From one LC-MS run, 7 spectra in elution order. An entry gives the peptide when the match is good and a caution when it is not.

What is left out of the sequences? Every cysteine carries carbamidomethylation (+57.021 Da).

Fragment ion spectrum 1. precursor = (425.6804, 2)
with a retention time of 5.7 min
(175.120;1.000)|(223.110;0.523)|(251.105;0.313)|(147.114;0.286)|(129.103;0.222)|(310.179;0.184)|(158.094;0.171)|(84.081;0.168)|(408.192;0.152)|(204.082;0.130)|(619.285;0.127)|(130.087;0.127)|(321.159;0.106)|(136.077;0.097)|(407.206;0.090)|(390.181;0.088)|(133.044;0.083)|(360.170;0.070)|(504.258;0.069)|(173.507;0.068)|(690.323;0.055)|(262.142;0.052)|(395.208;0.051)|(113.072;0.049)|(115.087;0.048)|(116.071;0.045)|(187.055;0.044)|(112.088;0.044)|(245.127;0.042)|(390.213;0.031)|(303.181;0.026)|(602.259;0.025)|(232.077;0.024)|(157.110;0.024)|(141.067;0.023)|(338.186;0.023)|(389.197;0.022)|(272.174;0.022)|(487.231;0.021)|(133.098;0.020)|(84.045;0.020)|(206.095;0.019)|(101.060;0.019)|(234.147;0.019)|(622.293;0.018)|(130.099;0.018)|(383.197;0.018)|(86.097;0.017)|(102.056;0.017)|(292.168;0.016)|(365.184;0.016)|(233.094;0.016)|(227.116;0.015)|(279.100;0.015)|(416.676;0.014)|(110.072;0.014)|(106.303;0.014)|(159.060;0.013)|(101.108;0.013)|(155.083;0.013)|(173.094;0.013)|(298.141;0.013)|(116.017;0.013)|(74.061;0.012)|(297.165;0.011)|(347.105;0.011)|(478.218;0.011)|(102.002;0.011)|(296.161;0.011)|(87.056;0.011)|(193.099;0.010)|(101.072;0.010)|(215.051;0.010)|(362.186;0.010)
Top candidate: CADNSGAR
Reliability: almost certain, 99%
Chemical formula: C30H51N13O14S | Theoretical neutral mass: 849.3399 Da | Observed mass: 849.346 Da
Peak annotations: 175.12: y1; 303.18: y3; 390.21: y4; 504.26: y5; 619.29: y6; 690.32: y7; 232.08: b2; 347.11: b3; 157.11: y1-18; 158.09: y1-17; 487.23: y5-17; 602.26: y6-17; 133.04: a1; 204.08: a2; 416.68: parent-18(2+); 87.06: N immonium; 112.09: R-17 immonium

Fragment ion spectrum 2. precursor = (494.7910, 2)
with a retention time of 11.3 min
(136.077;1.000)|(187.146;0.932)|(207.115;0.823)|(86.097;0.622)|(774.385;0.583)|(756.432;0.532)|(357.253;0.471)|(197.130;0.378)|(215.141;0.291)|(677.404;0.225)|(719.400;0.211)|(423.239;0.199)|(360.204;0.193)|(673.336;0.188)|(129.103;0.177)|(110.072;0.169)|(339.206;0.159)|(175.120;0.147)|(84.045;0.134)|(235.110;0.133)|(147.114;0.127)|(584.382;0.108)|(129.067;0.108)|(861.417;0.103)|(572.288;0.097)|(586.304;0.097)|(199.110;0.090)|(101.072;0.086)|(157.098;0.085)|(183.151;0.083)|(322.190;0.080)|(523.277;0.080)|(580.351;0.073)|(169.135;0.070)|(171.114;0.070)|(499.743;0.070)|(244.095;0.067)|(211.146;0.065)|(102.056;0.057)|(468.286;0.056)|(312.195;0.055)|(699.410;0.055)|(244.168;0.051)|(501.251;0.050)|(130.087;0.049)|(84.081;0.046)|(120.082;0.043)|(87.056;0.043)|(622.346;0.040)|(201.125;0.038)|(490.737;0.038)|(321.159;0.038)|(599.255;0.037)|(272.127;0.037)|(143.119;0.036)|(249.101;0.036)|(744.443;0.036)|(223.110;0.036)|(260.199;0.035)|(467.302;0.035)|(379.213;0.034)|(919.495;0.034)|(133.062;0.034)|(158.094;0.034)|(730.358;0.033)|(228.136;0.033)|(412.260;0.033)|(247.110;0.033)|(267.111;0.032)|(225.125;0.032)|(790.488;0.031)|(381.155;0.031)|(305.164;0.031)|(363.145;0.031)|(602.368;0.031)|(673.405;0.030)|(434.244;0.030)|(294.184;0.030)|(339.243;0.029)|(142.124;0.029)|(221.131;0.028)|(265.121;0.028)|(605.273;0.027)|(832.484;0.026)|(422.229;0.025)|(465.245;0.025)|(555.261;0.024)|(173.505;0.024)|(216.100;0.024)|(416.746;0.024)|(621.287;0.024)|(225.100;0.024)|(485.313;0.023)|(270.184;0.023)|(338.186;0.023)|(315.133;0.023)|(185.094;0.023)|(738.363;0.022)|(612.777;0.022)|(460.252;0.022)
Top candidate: GVLPVTTSSK
Reliability: more likely than not, 80%
Observed mass: 987.567 Da
Peak annotations: 147.11: y1; 422.23: y4; 523.28: y5; 622.35: y6; 719.40: y7; 360.20: y7(2+); 832.48: y8; 416.75: y8(2+); 157.10: b2; 270.18: b3; 130.09: y1-17; 129.10: a2; 84.08: K-17 immonium; 86.10: L/I immonium

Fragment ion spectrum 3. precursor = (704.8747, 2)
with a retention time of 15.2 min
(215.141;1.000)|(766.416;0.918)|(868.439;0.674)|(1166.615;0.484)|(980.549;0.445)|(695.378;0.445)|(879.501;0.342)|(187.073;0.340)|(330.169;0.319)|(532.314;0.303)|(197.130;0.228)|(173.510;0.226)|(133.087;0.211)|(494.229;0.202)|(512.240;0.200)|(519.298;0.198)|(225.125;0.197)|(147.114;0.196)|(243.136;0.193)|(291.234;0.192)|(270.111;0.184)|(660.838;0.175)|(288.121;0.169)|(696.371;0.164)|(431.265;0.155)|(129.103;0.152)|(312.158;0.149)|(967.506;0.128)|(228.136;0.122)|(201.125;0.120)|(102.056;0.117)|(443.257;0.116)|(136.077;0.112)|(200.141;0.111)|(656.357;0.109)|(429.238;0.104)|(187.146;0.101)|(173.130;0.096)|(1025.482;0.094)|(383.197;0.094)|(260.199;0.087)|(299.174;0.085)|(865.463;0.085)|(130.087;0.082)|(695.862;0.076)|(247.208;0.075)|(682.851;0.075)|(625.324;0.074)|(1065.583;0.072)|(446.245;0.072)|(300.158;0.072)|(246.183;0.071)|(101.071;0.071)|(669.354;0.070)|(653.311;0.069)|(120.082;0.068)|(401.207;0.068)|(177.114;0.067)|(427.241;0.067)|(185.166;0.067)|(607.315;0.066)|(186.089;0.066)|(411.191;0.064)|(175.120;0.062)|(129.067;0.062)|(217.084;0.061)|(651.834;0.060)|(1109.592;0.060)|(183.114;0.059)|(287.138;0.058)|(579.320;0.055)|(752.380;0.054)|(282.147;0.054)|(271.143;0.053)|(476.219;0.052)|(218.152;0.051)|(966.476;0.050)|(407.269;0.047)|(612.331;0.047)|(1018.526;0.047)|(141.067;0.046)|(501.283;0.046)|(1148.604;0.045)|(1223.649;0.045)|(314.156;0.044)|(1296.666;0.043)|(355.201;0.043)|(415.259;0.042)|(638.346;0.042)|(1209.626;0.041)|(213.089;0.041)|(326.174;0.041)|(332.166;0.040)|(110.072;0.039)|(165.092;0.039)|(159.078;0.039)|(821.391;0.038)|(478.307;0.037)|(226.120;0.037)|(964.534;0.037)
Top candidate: EIGETIAYTGQVK
Reliability: almost certain, 99%
Chemical formula: C62H101N15O22 | Theoretical neutral mass: 1407.7246 Da | Observed mass: 1407.735 Da
Peak annotations: 147.11: y1; 246.18: y2; 431.27: y4; 532.31: y5; 695.38: y6; 766.42: y7; 879.50: y8; 980.55: y9; 1109.59: y10; 1166.62: y11; 243.14: b2; 300.16: b3; 129.10: y1-18; 130.09: y1-17; 1148.60: y11-18; 225.13: b2-18; 282.15: b3-18; 411.19: b4-18; 512.24: b5-18; 625.32: b6-18; 102.06: a1; 215.14: a2; 141.07: int(TG-18); 159.08: int(TG); 186.09: int(GQ); 187.07: int(GE); 200.14: int(QV-28); 228.14: int(QV); 270.11: int(GET-18); 287.14: int(TGQ); 288.12: int(GET); 401.21: int(IGET); 101.07: Q immonium; 136.08: Y immonium

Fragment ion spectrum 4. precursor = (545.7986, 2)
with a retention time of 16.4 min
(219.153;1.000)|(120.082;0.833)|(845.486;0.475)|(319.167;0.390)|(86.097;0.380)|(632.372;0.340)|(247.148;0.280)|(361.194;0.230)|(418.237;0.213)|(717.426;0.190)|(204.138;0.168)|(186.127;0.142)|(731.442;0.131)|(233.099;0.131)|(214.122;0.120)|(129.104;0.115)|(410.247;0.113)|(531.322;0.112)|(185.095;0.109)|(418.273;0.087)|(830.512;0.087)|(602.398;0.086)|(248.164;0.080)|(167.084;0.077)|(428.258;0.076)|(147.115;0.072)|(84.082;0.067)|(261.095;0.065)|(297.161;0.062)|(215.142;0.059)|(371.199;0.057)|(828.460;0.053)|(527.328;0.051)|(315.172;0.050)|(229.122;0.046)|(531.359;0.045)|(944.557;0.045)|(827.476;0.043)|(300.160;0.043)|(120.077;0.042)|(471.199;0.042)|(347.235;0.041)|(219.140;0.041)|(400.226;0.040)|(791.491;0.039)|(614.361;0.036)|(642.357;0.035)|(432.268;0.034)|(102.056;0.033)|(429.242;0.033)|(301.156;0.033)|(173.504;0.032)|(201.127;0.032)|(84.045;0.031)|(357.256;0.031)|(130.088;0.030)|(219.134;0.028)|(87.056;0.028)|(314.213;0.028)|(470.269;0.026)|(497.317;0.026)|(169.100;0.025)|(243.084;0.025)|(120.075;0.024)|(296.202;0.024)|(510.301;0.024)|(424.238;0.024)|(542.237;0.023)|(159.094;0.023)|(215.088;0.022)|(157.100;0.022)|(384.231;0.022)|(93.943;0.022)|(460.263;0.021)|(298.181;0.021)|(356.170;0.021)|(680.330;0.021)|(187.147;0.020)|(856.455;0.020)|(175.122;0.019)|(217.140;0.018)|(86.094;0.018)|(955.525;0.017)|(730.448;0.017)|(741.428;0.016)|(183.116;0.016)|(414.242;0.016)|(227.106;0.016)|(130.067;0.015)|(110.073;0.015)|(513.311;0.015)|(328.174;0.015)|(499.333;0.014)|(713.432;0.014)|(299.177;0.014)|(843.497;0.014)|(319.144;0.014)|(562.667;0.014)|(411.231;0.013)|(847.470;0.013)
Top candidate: EMIDAIAVTK
Reliability: almost certain, 99%
Chemical formula: C47H83N11O16S | Theoretical neutral mass: 1089.5740 Da | Observed mass: 1089.583 Da
Peak annotations: 147.12: y1; 248.16: y2; 347.24: y3; 418.27: y4; 531.36: y5; 602.40: y6; 717.43: y7; 830.51: y8; 261.10: b2; 129.10: y1-18; 130.09: y1-17; 243.08: b2-18; 356.17: b3-18; 471.20: b4-18; 542.24: b5-18; 102.06: a1; 233.10: a2; 84.05: E-18 immonium; 84.08: K-17 immonium; 86.10: L/I immonium

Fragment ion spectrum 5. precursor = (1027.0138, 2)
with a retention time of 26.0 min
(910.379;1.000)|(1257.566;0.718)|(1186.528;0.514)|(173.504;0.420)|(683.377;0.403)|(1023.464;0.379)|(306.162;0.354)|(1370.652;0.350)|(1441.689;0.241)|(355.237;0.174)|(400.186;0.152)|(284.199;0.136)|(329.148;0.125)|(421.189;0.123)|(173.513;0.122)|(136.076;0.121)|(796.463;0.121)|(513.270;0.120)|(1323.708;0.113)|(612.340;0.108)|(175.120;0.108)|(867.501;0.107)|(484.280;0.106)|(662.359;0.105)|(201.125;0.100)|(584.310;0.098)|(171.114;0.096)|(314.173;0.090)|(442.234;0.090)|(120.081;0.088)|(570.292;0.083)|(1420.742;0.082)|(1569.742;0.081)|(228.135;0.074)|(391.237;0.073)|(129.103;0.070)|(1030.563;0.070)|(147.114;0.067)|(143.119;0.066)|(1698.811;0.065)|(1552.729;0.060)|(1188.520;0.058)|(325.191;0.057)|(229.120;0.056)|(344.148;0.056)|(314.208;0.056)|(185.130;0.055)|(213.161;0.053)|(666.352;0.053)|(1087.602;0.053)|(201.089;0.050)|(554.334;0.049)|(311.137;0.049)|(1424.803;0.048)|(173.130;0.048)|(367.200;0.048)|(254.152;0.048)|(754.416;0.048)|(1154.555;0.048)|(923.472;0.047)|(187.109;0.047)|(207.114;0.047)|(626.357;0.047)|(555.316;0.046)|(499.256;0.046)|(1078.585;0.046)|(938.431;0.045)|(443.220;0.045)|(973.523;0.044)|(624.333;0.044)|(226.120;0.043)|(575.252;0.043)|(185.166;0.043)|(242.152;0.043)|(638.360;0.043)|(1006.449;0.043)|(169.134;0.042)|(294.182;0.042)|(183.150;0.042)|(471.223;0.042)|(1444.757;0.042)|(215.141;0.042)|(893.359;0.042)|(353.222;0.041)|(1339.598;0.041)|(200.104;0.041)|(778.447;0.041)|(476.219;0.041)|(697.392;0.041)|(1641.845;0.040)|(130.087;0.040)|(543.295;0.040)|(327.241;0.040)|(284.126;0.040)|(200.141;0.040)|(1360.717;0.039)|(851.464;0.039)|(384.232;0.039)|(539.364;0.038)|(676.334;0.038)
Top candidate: AVIAEQAIAYLPNYDDMR
Reliability: almost certain, 99%
Chemical formula: C91H141N23O29S | Theoretical neutral mass: 2051.9986 Da | Observed mass: 2052.013 Da
Peak annotations: 175.12: y1; 306.16: y2; 421.19: y3; 910.38: y7; 1023.46: y8; 1186.53: y9; 1257.57: y10; 1370.65: y11; 1441.69: y12; 1569.74: y13; 171.11: b2; 284.20: b3; 355.24: b4; 484.28: b5; 612.34: b6; 683.38: b7; 796.46: b8; 867.50: b9; 1030.56: b10; 893.36: y7-17; 1552.73: y13-17; 666.35: b7-17; 778.45: b8-18; 143.12: a2; 327.24: a4; 185.13: int(IA); 185.17: int(VI-28); 200.10: int(QA); 201.09: int(AE); 213.16: int(VI); 311.14: int(AEQ-18); 314.17: int(IAE); 325.19: int(LPN); 329.15: int(AEQ); 400.19: int(AEQA); 442.23: int(IAEQ); 136.08: Y immonium

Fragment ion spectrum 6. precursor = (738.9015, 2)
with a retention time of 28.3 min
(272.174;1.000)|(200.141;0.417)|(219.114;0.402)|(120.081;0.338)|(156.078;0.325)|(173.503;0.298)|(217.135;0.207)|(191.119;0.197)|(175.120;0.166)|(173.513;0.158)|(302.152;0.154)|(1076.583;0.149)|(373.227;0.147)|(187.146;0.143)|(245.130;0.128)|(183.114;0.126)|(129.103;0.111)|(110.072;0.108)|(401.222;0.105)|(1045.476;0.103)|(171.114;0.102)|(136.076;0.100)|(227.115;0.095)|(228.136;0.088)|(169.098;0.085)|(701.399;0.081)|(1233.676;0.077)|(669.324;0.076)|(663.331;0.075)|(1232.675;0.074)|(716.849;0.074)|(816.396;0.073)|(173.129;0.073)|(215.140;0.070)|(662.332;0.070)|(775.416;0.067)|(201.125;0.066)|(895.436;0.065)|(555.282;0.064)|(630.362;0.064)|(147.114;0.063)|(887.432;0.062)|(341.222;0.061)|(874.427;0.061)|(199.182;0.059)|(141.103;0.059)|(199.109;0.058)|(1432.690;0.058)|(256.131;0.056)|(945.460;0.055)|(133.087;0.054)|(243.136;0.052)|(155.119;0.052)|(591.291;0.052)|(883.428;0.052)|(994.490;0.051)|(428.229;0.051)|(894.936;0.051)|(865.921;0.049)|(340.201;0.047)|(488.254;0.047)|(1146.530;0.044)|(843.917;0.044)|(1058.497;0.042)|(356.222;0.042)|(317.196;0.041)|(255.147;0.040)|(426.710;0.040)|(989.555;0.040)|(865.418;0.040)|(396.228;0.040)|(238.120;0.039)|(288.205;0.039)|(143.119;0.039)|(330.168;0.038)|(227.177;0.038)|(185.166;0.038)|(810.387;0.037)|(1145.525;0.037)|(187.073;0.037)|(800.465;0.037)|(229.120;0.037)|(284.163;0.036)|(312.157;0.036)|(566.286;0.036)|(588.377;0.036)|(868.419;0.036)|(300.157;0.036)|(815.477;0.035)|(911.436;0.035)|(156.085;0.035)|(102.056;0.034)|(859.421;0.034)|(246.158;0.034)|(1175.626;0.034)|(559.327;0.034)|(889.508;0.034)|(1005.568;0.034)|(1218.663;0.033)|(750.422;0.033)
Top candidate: PFGVSTLIAGFDPR
Reliability: almost certain, 99%
Chemical formula: C69H105N17O19 | Theoretical neutral mass: 1475.7773 Da | Observed mass: 1475.788 Da
Peak annotations: 175.12: y1; 272.17: y2; 591.29: y5; 662.33: y6; 775.42: y7; 989.56: y9; 1076.58: y10; 1232.68: y12; 245.13: b2; 302.15: b3; 401.22: b4; 488.25: b5; 815.48: b8; 255.15: y2-17; 217.14: a2; 373.23: a4; 120.08: F immonium; 1233.68: y12+i

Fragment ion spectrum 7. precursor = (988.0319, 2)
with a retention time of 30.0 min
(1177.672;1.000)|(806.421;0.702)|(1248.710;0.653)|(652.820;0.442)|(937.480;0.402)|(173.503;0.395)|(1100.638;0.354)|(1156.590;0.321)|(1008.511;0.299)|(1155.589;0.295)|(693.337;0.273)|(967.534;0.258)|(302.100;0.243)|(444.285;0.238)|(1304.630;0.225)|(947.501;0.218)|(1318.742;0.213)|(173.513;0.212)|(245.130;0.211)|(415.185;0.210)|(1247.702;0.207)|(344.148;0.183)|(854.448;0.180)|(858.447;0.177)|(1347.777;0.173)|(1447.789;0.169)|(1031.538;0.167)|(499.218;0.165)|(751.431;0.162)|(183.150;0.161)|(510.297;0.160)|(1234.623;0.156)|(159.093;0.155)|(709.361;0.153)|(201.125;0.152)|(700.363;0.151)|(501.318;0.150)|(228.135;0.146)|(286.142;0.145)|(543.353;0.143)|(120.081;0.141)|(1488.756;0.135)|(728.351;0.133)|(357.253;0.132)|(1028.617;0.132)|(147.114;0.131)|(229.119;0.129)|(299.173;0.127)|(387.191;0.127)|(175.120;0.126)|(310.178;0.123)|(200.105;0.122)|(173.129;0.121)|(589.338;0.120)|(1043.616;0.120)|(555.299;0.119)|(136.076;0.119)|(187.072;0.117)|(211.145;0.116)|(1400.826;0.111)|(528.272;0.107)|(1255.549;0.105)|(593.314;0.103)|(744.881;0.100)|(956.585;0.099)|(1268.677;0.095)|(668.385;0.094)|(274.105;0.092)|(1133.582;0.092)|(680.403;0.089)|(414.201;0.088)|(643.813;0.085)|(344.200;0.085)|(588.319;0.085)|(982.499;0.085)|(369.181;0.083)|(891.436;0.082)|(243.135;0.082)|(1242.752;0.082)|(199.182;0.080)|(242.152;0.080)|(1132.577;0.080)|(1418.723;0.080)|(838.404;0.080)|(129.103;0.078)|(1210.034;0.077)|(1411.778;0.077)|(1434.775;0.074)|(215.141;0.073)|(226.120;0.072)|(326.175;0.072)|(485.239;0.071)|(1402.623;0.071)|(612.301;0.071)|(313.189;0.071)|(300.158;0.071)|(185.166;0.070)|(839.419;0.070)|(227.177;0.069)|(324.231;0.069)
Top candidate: N[Deamidated]GELLEAFGSGTAAIVSPIK
Reliability: almost certain, 98%
Chemical formula: C88H143N21O30 | Theoretical neutral mass: 1974.0310 Da | Observed mass: 1974.049 Da
Peak annotations: 147.11: y1; 357.25: y3; 444.29: y4; 543.35: y5; 956.59: y10; 1043.62: y11; 1100.64: y12; 1247.70: y13; 1318.74: y14; 1447.79: y15; 302.10: b3; 415.19: b4; 528.27: b5; 728.35: b7; 129.10: y1-18; 274.11: a3; 387.19: a4; 120.08: F immonium

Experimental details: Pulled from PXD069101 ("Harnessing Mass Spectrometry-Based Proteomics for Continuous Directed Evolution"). Source species: Saccharomyces cerevisiae. Yeast OrthoRep populations carrying the Arabidopsis methionine synthases AtMS1 or AtMS2 were continuously evolved under rising selenomethionine in methionine-free medium. Label-free untargeted proteomics compared evolved with unevolved (starter) populations of each enzyme to assess target enzyme abundance and host methionine metabolic adaptation. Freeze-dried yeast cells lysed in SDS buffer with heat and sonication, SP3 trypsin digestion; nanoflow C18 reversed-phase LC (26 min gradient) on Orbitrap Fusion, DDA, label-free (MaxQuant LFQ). The protease here was trypsin. Fragmentation = HCD.